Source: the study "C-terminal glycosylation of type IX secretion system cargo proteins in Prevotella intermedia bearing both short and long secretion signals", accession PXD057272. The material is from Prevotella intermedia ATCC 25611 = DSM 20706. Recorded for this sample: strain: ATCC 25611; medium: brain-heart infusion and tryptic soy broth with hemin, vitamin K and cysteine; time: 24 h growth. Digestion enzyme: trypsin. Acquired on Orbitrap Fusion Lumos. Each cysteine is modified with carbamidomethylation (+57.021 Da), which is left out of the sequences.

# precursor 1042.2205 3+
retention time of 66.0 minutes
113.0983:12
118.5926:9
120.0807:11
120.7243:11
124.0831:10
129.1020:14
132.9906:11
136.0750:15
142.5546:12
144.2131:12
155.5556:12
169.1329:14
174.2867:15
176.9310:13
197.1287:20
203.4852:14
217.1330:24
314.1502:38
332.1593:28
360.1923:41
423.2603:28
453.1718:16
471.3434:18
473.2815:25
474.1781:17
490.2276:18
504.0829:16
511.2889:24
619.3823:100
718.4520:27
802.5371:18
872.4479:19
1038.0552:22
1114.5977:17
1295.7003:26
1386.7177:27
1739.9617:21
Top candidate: DKGPIPTYGALLCPFSILFNSDVPVYLK
Certainty: tentative, 60%
Precursor neutral mass: 3123.640 Da
Fragment matches:
120.0807	immonium F
129.1020	y1-H2O+
136.0750	immonium Y
314.1502	PFS-H2O internal
332.1593	PFS internal
360.1923	PVY internal
423.2603	y3+
490.2276	PTYGA internal
511.2889	b5+
619.3823	y5+
718.4520	y6+
872.4479	b8+
1386.7177	b13+